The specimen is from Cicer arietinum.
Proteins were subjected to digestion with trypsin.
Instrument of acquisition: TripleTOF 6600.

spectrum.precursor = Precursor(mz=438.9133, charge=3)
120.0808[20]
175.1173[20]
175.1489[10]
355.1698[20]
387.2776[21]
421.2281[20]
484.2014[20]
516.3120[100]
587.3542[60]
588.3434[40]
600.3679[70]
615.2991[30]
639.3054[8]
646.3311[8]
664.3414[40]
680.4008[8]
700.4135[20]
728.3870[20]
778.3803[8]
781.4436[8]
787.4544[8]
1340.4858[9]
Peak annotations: 175.1173 [y(1)+ +R]; 387.2776 [y(3)+ +LV]; 516.3120 [y(4)+ +E]; 587.3542 [y(5)+ +A]; 787.4544 [y(7)+ +SL]; 615.2991 [b(6)+]; 728.3870 [b(7)+ +L]
Proposed sequence: LIEDGSLAELVR
Assignment confidence: confident
Molecular formula: C57H99N15O20
Precursor error: -0.8 ppm
Matched intensity: 45%
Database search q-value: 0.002
Observed mass: 1313.718 Da
Residues the ladder does not order: L1-G5, L10-V11